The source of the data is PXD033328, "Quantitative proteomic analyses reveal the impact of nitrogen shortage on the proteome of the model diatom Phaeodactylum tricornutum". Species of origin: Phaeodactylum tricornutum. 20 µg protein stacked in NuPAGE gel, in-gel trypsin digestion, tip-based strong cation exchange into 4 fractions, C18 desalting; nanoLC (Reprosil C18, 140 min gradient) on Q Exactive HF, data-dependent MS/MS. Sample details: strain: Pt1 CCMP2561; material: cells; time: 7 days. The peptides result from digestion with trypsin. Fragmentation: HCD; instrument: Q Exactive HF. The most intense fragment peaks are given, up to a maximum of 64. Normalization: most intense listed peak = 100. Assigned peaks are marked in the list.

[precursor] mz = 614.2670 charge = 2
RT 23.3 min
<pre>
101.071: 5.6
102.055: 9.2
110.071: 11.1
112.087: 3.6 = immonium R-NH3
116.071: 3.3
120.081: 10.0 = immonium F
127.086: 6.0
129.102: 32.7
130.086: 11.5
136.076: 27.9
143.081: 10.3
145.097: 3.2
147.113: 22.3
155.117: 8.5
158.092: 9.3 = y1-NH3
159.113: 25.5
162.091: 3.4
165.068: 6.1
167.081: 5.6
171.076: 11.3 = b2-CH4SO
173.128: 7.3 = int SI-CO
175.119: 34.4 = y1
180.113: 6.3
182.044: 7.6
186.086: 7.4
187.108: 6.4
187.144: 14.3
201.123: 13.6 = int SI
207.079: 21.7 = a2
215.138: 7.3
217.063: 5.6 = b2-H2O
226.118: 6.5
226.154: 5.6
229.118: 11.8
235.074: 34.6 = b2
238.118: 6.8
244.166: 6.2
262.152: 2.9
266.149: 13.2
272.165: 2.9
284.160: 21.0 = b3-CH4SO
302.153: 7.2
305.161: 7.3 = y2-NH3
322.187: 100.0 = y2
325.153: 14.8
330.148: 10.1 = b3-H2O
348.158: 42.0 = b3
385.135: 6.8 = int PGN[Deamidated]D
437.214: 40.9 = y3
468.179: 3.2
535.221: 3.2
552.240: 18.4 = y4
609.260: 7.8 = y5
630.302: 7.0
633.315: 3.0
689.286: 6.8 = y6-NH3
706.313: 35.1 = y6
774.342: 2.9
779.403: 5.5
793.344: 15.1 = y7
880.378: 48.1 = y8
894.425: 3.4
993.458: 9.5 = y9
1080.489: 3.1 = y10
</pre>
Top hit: M[Oxidation]SISSPGN[Deamidated]DFR
Probability: 99%
Mods: oxidation on M1 and deamidation on N8
Monoisotopic mass: 1226.5238 Da
Matched intensity: 60%
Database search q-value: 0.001
Protein: GLNA, glutamine synthase (GLNA, B7G6Q6)
Residues: 400-410
Order taken from the database: none